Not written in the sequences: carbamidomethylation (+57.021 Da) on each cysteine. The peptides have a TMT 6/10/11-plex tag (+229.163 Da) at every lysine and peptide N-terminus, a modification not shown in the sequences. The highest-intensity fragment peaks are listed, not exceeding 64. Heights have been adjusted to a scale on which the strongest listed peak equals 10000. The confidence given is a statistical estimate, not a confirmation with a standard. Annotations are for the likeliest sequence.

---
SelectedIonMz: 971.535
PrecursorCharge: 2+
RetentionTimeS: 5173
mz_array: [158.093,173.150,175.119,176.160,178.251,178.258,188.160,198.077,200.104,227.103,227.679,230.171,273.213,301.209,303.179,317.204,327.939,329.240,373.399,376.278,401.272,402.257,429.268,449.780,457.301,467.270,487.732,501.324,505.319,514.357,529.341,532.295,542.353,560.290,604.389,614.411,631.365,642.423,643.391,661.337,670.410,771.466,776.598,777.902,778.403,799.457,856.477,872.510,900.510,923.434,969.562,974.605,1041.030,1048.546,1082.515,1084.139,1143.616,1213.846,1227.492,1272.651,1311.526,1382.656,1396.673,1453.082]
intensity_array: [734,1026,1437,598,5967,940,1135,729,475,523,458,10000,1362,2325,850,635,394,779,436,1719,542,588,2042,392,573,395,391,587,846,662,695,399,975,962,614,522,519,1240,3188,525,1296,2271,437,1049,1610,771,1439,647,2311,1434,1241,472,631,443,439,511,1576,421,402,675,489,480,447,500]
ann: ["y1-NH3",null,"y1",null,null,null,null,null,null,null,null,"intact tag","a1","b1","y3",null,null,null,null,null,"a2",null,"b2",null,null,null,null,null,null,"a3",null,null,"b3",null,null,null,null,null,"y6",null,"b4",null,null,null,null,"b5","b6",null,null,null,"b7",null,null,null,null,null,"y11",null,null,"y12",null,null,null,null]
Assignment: AQLQEGLNTDNIIGAR - almost certain
Molecular formula: C79[13C]4H141N24[15N]O28
Calculated monoisotopic mass: 1941.0482 Da
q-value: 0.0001
Organism: Desulfitobacterium hafniense

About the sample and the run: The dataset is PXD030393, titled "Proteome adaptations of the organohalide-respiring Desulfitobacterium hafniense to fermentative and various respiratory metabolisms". The biological material was derived from Desulfitobacterium hafniense DCB-2. Recorded for this sample: strain: DCB-2; material: cells; extract: OFF-Gel peptide fraction; fraction: 01. Proteolysis: trypsin. Spectra from Orbitrap Fusion Lumos, fragmentation method HCD.